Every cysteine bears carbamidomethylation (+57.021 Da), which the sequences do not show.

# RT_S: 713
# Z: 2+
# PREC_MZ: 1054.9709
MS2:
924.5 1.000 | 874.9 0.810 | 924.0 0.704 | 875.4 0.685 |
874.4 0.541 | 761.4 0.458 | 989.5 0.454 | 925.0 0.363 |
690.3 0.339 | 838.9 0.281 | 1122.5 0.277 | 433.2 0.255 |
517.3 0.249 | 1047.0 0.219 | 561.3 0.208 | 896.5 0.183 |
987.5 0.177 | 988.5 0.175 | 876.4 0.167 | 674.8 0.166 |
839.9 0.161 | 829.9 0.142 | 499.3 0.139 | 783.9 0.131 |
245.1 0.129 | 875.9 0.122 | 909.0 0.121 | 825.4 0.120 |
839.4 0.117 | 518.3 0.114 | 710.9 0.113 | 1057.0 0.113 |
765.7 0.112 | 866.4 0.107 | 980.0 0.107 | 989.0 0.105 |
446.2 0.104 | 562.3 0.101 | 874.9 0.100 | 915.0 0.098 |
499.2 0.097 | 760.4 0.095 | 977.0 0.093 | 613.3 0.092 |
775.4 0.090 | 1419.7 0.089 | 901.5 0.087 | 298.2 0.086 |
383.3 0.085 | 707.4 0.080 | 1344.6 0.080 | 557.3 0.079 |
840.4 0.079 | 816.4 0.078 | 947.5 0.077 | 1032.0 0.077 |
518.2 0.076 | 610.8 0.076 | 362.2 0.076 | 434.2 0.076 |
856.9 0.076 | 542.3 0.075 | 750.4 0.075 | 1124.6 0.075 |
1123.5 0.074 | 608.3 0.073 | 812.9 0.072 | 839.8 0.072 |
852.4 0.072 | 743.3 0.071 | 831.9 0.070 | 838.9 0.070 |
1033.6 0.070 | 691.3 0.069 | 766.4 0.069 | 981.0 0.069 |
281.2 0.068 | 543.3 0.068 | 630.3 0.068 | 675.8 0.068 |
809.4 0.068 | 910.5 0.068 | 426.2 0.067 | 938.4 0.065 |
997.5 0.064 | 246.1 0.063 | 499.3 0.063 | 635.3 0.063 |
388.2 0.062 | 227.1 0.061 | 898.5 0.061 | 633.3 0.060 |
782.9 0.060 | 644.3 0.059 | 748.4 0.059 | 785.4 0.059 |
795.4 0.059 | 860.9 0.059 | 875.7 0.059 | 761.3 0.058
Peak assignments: y2-H2O at 245.1; y3 at 362.2; y4 at 433.2; y4 iso1 at 434.2; b5 at 446.2; b6-H2O at 499.3; b6 at 517.3; b6 iso1 at 518.2; y5 at 561.3; y5 iso1 at 562.3; b7-NH3 at 613.3; b7 at 630.3; b13²⁺ at 674.8; y6 at 690.3; y6 iso1 at 691.3; y7-H2O at 743.3; y7 at 761.4; b16²⁺ at 838.9; b17²⁺ at 874.4; b9 at 896.5; b18²⁺ at 924.0; y17²⁺ at 947.5; y9 at 987.5; b11 at 1122.5; b11 iso1 at 1123.5; b14 at 1419.7
Candidate peptides:
* ASGETAIHEPEPEAEQAVED, probability 90%
Modifications: none | Molecular formula: C87H133N23O38 | Calculated mass: 2107.9182 Da | Error: +4.3 ppm | Explained intensity: 35% | Protein match: 30 kDa heat shock protein (HSP30, P25619) | Neutral mass: 2107.927 Da

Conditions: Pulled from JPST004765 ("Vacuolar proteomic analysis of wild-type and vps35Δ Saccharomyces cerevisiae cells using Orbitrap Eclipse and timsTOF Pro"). The sample was taken from Saccharomyces cerevisiae. Sample conditions: strain: BY4741; material: isolated vacuoles; genotype: vps35 deletion; time: stationary phase. Proteins were subjected to digestion with trypsin. MS2 resolution: low (0.5 m/z tolerance).